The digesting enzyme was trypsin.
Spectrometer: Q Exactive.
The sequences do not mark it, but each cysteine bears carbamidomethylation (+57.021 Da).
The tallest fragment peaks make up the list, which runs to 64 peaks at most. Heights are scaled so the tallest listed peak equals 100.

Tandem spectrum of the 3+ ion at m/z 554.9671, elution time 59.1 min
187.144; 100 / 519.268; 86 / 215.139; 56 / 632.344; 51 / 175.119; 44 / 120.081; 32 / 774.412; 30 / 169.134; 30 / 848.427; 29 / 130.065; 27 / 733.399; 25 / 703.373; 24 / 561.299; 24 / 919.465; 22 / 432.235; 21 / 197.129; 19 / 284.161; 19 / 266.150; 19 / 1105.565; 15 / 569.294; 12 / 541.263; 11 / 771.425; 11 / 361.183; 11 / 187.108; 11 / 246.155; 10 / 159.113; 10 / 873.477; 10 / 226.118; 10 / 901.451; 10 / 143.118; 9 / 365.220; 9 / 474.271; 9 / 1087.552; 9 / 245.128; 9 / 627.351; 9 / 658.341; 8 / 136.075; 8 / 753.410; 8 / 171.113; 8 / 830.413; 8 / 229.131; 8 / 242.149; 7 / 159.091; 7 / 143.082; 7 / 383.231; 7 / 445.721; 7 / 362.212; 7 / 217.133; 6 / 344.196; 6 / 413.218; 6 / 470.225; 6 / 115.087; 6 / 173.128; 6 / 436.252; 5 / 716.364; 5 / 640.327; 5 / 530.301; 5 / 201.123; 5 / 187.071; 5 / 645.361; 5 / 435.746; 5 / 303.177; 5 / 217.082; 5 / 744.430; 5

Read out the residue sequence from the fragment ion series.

The 3+ precursor ion, m/z 554.9671, has neutral mass 1661.879 Da.

From a start of water plus a proton (19.018), the y ions read from the C-terminal end:
y1 175.119: +156.101 = R
y2 246.155: +71.036 = A
y3 432.235: +186.080 = W
y4 519.268: +87.033 = S
y6 733.399: +214.131 = possibly L/I + T
y7 848.427: +115.028 = D
y8 919.465: +71.038 = A
y10 1105.565: +186.100 = possibly S + V
Last y ion to MH+: 557.32 = a gap, not read here

With a proton (1.007) as the starting point, the b ladder from the N-terminus reads:
b2 215.139: +214.132 = possibly L/I + T
b3 362.212: +147.073 = F
b(n) 645.361: +283.149 = possibly P + W
b(n) 744.430: +99.069 = V

From b 362.212, y 1105.565 and the neutral mass: 196.12 = possibly P + V
From b 645.361, y 1105.565 and the neutral mass: 87.03 = S

That gives {214.132}F{196.12}SVAD{214.131}SWAR; these steps do not settle the rest.

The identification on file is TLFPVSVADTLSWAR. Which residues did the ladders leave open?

TL weighs 214.132, for the gap of 214.132.
PV weighs 196.121, for the gap of 196.12.
TL weighs 214.132, for the gap of 214.131.
Total: 1661.878 Da calculated, 1661.879 Da from the precursor.

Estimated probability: 99%
Peak labels: imm(F) at 120.081, int. VA-CO at 143.118, imm(W) at 159.091, int. VS-CO at 159.113, int. VA at 171.113, int. LS-CO at 173.128, y1 at 175.119, int. AD at 187.071, int. VS at 187.108, a2 at 187.144, b2-H2O at 197.129, int. LS at 201.123, b2 at 215.139, int. DT at 217.082, int. FP-CO at 217.133, y2-NH3 at 229.131, int. FP at 245.128, y2 at 246.155, int. PVS-H2O at 266.150, int. PVS at 284.161, b3-H2O at 344.196, b3 at 362.212, int. PVSV at 383.231, y3 at 432.235, y4 at 519.268, int. PVSVAD at 569.294, b6-H2O at 627.351, b6 at 645.361, y6 at 733.399, b7 at 744.430, y7-H2O at 830.413, y7 at 848.427, y8-H2O at 901.451, y8 at 919.465, y10-H2O at 1087.552, y10 at 1105.565